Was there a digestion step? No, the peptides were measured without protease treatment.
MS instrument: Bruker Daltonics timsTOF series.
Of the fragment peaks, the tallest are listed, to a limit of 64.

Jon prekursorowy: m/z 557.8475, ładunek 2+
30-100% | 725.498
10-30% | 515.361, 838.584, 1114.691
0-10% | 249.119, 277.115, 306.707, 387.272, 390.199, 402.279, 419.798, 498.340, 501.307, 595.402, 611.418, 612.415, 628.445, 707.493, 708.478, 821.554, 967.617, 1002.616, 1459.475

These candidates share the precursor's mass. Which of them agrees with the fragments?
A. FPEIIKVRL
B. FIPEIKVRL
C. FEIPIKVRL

Pick C, FEIPIKVRL. Per candidate, the matched b and y ions number 4 for A, 4 for B and 9 for C.

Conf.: confident, 99%
Explained peaks: 725.498 is y6; 1114.691 is precursor; 838.584 is y7; 515.361 is y4; 628.445 is y5; 277.115 is b2; 708.478 is y6-NH3; 967.617 is y8; 249.119 is a2; 419.798 is y7++; 390.199 is b3; 387.272 is y3; 821.554 is y7-NH3; 611.418 is y5-NH3; 498.340 is y4-NH3